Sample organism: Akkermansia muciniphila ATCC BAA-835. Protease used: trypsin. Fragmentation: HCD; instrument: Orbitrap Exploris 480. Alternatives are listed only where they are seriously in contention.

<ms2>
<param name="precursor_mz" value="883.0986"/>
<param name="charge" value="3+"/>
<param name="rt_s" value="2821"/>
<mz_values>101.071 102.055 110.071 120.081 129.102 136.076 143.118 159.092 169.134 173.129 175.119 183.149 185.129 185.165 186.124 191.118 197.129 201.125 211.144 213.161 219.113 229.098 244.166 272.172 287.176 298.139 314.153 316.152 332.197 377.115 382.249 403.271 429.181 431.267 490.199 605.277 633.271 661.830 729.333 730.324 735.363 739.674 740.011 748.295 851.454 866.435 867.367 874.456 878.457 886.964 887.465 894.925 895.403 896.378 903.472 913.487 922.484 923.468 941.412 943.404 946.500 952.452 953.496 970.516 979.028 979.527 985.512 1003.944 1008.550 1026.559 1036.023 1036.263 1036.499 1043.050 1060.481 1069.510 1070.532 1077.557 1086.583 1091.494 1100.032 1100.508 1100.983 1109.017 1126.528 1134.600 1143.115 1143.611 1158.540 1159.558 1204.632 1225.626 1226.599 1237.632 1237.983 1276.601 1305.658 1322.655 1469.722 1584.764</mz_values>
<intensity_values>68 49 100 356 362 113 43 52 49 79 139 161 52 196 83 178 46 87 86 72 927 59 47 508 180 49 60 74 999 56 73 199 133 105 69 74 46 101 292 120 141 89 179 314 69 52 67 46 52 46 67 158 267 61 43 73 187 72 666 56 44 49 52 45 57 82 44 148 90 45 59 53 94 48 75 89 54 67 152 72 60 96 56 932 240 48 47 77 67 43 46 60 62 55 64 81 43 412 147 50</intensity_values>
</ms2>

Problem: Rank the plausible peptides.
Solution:
  FALVPLCDGFDFPVGKPDGNGYYR: secure

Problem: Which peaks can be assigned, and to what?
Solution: Imm-F = 120.08, Imm-Y = 136.08, int VP-CO = 169.13, y(1) = 175.12, int PL-CO = 183.15, int AL = 185.13, int LV-CO = 185.17, int GK = 186.12, a(2) = 191.12, int VP = 197.13, int PL = 211.14, int LV = 213.16, b(2) = 219.11, int PLC = 314.15, b(3) = 332.20, int PVGK = 382.25, a(4) = 403.27, int PLCD = 429.18, b(4) = 431.27, int PLCDGF = 633.27, y(12)++ = 661.83, y(6) = 729.33, y(13)++ = 735.36, y(16)++ = 894.93, y(8) = 941.41, y(18)++ = 1003.94, b(20)-H2O++ = 1036.50, y(19)++ = 1060.48, y(9) = 1069.51, y(20)-NH3++ = 1100.51, y(20)++ = 1109.02, y(10) = 1126.53, y(21)++ = 1158.54, y(12) = 1322.66, y(13) = 1469.72, y(14) = 1584.76